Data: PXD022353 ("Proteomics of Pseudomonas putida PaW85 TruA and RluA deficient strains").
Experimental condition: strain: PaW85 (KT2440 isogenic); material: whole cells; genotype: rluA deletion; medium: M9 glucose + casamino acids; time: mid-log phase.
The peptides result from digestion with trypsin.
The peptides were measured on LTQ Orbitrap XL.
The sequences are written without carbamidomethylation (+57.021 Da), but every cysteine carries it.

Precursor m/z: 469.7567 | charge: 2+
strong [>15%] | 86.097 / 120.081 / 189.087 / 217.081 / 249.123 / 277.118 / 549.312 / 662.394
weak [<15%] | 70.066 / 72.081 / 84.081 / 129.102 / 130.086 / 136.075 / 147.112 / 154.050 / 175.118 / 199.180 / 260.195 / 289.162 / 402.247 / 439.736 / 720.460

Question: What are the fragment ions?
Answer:
y1 +R 175.118
y3 +GG 289.162
y4 +I 402.247
y5 +F 549.312
y6 +L 662.394
b2 +FE 277.118
a2 249.123
imm L/I 86.097
imm F 120.081

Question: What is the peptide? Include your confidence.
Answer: FELFIGGR
Assignment confidence: 0.99
Alternatives: none found

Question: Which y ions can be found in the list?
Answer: y1, y3, y4, y5 and y6.

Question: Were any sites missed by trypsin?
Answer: No, none.

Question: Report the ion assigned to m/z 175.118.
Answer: For m/z 175.118, the assignment is y1: the last residue (R), charge 1+.

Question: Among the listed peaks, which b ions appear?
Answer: b2.